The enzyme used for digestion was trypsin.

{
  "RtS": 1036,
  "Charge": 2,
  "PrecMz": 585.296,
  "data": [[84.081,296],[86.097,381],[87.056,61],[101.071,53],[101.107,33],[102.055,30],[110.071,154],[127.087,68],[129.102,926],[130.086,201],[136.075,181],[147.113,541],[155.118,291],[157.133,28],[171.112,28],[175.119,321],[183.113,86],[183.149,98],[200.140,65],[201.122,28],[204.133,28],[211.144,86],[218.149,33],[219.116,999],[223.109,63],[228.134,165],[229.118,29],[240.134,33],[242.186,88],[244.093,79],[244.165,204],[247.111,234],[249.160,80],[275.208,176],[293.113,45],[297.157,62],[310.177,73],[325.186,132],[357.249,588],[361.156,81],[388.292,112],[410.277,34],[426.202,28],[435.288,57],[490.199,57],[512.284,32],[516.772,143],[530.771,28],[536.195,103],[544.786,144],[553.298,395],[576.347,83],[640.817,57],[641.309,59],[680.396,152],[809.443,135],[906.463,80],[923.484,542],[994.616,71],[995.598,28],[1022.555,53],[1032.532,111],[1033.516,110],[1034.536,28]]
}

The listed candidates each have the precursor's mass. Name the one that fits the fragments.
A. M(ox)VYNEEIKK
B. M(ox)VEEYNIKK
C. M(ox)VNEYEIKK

C, namely M(ox)VNEYEIKK. Series b and y, matched ions: 6 for A, 6 for B and 10 for C.

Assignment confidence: 0.99
Fragment matches:
147.11	y1
275.21	y2
388.29	y3
680.40	y5
809.44	y6
923.48	y7
1022.56	y8
247.11	b2
361.16	b3
490.20	b4
129.10	y1-H2O
130.09	y1-NH3
906.46	y7-NH3
183.11	b2-CH4SO
297.16	b3-CH4SO
426.20	b4-CH4SO
219.12	a2
553.30	parent-CH4SO²⁺
242.19	int IK
244.09	int NE
293.11	int EY
84.08	K-NH3 immonium
86.10	L/I immonium
87.06	N immonium
101.11	K immonium
102.06	E immonium
136.08	Y immonium